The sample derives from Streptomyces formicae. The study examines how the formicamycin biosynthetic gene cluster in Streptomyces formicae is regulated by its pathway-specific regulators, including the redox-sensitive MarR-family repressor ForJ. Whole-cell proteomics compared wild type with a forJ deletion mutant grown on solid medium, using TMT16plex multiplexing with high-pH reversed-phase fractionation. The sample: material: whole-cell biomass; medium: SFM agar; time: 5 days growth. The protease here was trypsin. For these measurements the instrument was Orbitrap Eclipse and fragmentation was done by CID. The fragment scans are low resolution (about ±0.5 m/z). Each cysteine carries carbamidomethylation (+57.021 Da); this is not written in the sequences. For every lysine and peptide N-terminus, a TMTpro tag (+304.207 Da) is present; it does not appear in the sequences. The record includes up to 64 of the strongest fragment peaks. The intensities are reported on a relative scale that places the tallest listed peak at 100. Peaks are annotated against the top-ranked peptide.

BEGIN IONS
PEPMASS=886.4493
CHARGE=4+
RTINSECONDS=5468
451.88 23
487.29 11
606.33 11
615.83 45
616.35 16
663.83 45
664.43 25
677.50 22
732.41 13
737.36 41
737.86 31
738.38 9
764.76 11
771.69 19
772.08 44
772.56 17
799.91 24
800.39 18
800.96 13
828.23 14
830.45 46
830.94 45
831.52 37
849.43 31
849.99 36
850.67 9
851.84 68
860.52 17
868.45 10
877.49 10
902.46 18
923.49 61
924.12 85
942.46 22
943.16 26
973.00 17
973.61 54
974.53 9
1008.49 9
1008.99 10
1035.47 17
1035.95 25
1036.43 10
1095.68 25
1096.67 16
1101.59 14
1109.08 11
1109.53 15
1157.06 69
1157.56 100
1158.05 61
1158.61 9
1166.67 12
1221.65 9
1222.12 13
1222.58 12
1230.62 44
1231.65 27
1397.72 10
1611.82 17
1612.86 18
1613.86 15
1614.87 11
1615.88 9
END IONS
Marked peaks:
y9++	663.83
y10++ +F	737.36
y11++ +W	830.45
y12++ +W	923.49
y13++ +V	973.00
y14++ +A	1008.99
y17++ +PEA	1157.06
y17+++	772.08
y18++ +E	1221.65
b5+	732.41
b7+ +VA	902.46
b8+ +A	973.61
b9+ +Q	1101.59
b10+ +E	1230.62
b13++ +PEA	764.76
b14++ +A	799.91
b15++ +V	849.43
b16++ +W	942.46
b18++ +WF	1109.53
b8+ isotope	974.53
b10+ isotope	1231.65
Potential peptides: {"TPDGGVAAQEPEAAVWWFPSNDHPLDK": "fairly high, 90%"}
Theoretical neutral mass: 3541.7763 Da
Error: -2.3 ppm
Backbone bonds with an ion: 11 of 26
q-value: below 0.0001
Protein match: Aminopeptidase N (KY5_7107c, A0A291QL00)
Residues the ladder does not order: T1-G5, V6-A7, P11-A13, P19-K27